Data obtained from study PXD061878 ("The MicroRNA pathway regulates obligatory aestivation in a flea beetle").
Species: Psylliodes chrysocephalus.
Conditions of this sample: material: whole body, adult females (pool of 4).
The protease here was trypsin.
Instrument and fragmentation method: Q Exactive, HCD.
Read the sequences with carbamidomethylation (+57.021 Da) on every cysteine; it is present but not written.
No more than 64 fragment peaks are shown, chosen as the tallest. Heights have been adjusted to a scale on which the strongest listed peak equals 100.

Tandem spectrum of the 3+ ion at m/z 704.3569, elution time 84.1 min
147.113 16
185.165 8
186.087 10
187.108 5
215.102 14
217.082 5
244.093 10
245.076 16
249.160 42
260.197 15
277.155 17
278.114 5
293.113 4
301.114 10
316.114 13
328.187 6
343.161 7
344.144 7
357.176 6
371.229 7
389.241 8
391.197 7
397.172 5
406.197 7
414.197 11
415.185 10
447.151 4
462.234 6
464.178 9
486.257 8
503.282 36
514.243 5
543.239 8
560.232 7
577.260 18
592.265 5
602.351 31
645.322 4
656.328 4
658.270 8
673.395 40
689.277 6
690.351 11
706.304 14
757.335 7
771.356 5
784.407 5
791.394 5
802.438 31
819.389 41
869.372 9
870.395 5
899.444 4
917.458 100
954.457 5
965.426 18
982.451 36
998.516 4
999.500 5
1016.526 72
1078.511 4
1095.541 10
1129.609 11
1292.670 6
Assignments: y1 at 147.113, y2 at 260.197, y3 at 389.241, y4 at 503.282, y5 at 602.351, y6 at 673.395, y7 at 802.438, y8 at 917.458, y9 at 1016.526, y10 at 1129.609, y11 at 1292.670, b2 at 277.155, b3 at 391.197, b4 at 462.234, b5 at 577.260, b6 at 690.351, b7 at 819.389, b8 at 982.451, b9 at 1095.541, y3-H2O at 371.229, y4-NH3 at 486.257, y8-H2O at 899.444, y9-H2O at 998.516, b5-NH3 at 560.232, b8-NH3 at 965.426, b9-NH3 at 1078.511, a2 at 249.160, a7 at 791.394, a8 at 954.457, int. NA at 186.087, int. VD-CO at 187.108, int. VD at 215.102, int. DE-CO at 217.082, int. NE at 244.093, int. DE at 245.076, int. YN at 278.114, int. EY at 293.113, int. NAD at 301.114, int. DEA at 316.114, int. IVD at 328.187, int. VNE at 343.161, int. VDE at 344.144, int. NEI at 357.176, int. IEY at 406.197, int. NADI at 414.197, int. VDEA at 415.185, int. YNAD at 464.178
Possible sequences:
  LYNADIEYIVDEAVNEIK (99%)
Monoisotopic mass: 2110.0470 Da | Intensity explained: 88% | Bonds covered: 16 of 17 | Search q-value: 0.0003 | Protein match: MICOS complex subunit MIC60 (PSYICH_LOCUS14393, A0A9P0D8Y2) | Location: 233-250 | Observed mass: 2110.049 Da | Stretches of unproven order: L1-Y2